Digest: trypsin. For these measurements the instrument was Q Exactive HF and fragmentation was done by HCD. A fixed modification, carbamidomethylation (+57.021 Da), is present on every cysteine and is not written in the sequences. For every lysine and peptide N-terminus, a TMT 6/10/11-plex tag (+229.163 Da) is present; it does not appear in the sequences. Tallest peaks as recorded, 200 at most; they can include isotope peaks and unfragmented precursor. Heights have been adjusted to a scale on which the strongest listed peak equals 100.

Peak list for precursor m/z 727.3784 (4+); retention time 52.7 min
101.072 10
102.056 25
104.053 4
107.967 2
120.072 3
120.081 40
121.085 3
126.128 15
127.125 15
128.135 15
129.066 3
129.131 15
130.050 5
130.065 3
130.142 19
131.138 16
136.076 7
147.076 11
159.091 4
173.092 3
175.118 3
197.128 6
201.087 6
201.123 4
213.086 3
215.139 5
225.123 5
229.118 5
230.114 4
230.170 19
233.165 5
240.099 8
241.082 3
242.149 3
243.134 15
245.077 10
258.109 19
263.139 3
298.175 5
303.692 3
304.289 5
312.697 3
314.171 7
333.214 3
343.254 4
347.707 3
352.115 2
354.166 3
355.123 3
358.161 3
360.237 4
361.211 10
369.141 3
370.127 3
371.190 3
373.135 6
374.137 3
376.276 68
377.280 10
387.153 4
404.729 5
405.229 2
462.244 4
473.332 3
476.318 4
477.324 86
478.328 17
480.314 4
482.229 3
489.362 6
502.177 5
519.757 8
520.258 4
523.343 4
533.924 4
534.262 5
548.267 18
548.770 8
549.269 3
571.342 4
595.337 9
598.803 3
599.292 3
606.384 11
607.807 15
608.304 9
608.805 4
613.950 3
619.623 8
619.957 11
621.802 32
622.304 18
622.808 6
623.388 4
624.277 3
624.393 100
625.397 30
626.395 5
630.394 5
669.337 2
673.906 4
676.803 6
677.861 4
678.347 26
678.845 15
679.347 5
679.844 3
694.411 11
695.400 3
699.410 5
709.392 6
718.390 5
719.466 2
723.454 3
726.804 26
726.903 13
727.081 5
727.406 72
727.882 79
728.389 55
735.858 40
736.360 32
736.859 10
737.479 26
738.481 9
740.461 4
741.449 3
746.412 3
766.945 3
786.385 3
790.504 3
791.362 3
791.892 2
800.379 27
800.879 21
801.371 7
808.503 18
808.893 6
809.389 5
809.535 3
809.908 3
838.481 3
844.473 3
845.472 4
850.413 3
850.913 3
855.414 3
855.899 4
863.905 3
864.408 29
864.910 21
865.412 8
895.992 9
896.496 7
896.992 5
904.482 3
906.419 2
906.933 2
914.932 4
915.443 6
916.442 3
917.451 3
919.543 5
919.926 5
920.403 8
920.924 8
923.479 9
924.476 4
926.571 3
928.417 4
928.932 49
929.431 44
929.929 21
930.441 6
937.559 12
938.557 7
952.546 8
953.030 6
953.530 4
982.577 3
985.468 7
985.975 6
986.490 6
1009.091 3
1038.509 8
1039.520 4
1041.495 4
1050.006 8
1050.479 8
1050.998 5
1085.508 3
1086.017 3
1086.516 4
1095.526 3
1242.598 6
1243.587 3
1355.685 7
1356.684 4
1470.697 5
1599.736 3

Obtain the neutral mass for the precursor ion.
Using (m/z − 1.00728) × 4, the mass is 2905.484 Da.

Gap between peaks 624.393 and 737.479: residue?
Observed difference: 113.086. Matching residue: leucine or isoleucine (L/I). Residue mass: 113.084.

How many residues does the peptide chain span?
Residues: 21.

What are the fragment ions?
376.276 y1 +K; 477.324 y2 +T; 624.393 y3 +F; 312.697 y3²⁺; 737.479 y4 +L; 937.559 y6 +EA; 855.414 y20³⁺; 343.254 b1 +L; 480.314 b2 +H; 595.337 b3 +D; 298.175 b3²⁺; 694.411 b4 +V; 347.707 b4²⁺; 404.729 b5²⁺ +N; 923.479 b6 +N[+0.9840]; 462.244 b6²⁺; 1038.509 b7 +D; 519.757 b7²⁺; 1095.526 b8 +G; 548.267 b8²⁺; 1242.598 b9 +F; 621.802 b9²⁺; 1355.685 b10 +L; 678.347 b10²⁺; 1470.697 b11 +D; 735.858 b11²⁺; 1599.736 b12 +E; 800.379 b12²⁺; 864.408 b13²⁺ +Q; 928.932 b14²⁺ +E; 985.468 b15²⁺ +L; 1085.508 b17²⁺ +EA; 606.384 y3-H2O; 303.692 y3-H2O²⁺; 719.466 y4-H2O; 360.237 y4-H2O²⁺; 790.504 y5-H2O; 919.543 y6-H2O; 669.337 b10-H2O²⁺; 855.899 b13-NH3²⁺; 919.926 b14-H2O²⁺; 173.092 int EA-CO; 201.087 int EA; 201.123 int LD-CO; 215.139 int EL-CO; 225.123 int EL-H2O; 229.118 int LD; 230.114 int EQ-CO; 240.099 int EQ-H2O; 243.134 int EL; 245.077 int DE; 258.109 int EQ; 314.171 int LEA; 355.123 int DEQ-H2O; 358.161 int LDE; 369.141 int EQE-H2O; 373.135 int DEQ; 387.153 int EQE; 502.177 int DEQE; 101.072 imm(Q); 102.056 imm(E); 120.081 imm(F); 230.170 intact tag; 126.128 reporter; 127.125 reporter; 128.135 reporter; 129.131 reporter; 130.142 reporter; 131.138 reporter; 121.085 imm(F) 13C; 374.137 int DEQ 13C; 377.280 y1 13C; 405.229 b5²⁺ 13C; 478.328 y2 13C; 520.258 b7²⁺ 13C; 548.770 b8²⁺ 13C; 549.269 b8²⁺ 13C2; 622.304 b9²⁺ 13C; 622.808 b9²⁺ 13C2; 625.397 y3 13C; 626.395 y3 13C2; 678.845 b10²⁺ 13C; 679.347 b10²⁺ 13C2; 679.844 b10²⁺ 13C3; 736.360 b11²⁺ 13C; 736.859 b11²⁺ 13C2; 738.481 y4 13C; 800.879 b12²⁺ 13C; 864.910 b13²⁺ 13C; 865.412 b13²⁺ 13C2; 924.476 b6 13C; 929.431 b14²⁺ 13C; 929.929 b14²⁺ 13C2; 938.557 y6 13C; 985.975 b15²⁺ 13C; 1039.520 b7 13C; 1086.017 b17²⁺ 13C; 1086.516 b17²⁺ 13C2; 1356.684 b10 13C

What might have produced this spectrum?
1) LHDVNN[+0.9840]DGFLDEQELEALFTK (confidence 0.85)
2) LHDVN[+0.9840]NDGFLDEQELEALFTK (confidence 0.15)